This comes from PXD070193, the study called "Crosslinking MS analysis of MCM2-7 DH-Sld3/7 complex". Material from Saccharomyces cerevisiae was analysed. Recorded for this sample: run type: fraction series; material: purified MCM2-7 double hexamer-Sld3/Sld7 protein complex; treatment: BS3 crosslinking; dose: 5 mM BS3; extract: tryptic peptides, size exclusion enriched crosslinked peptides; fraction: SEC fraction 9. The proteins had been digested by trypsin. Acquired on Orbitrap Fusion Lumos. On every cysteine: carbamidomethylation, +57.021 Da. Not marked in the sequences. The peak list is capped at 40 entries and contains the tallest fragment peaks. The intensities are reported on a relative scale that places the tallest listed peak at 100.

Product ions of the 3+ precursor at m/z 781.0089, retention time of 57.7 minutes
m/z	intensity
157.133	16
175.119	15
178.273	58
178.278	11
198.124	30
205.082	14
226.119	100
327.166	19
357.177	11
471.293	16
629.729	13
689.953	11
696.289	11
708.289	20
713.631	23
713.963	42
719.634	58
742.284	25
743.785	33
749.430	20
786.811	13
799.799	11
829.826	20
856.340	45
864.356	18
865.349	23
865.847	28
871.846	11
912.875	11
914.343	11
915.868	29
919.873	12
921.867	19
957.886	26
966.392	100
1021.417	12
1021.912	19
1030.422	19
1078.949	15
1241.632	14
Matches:
  LAPQTTASANASAQDSDIDLQDA plus a calcium ion in place of two protons (+37.947 Da), site not determined [0.40]
  something unlisted [0.60]
Precursor neutral mass: 2340.005 Da
Matched peaks:
157.133: a2
205.082: y2
719.634: y21+++
914.343: y8